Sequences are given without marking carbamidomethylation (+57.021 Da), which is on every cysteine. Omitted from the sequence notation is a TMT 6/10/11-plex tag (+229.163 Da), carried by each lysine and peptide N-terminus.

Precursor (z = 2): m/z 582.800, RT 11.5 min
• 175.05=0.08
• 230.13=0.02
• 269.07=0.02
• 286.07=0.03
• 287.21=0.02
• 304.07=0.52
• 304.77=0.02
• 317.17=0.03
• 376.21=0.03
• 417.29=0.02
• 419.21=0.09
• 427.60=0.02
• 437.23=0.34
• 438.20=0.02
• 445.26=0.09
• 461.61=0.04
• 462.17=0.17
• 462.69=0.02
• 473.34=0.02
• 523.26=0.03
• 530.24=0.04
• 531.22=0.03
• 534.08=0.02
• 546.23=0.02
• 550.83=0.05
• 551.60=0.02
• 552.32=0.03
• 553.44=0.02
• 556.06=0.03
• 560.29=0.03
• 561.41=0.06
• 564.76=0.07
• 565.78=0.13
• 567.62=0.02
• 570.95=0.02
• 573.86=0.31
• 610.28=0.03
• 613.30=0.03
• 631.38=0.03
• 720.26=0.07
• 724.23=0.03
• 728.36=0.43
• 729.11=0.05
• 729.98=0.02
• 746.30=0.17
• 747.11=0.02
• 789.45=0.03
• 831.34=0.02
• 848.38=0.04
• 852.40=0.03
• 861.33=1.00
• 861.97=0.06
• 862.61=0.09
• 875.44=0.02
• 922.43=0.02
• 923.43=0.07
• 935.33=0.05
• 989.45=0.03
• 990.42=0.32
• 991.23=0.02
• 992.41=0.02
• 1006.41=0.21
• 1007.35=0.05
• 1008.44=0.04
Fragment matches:
175.05 → y1
437.23 → y3
552.32 → y4
720.26 → y6
848.38 → y7
317.17 → b1
445.26 → b2
613.30 → b4
728.36 → b5
875.44 → b6
990.42 → b7
419.21 → y3-H2O
573.86 → precursor-H2O 2+
438.20 → y3 isotope
991.23 → b7 isotope
Sequences that fit:
* SQPADFDR [99%]
Mods: only the fixed ones | Theoretical neutral mass: 1163.5774 Da | Intensity explained: 35% | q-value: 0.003 | From protein: Ribose import binding protein RbsB (rbsB, P02925) | Residues: 184-191 | Residues whose order the peaks leave open: P3-A4

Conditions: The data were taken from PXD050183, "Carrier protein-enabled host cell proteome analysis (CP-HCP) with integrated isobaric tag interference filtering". Species sampled: Escherichia coli. The sample: strain: DH5-alpha; material: cell lysate digest; medium: LB broth. Digestion enzyme: trypsin. Instrument and fragmentation method: Orbitrap Fusion, CID. Fragment masses are of low resolution, good to about 0.5 m/z.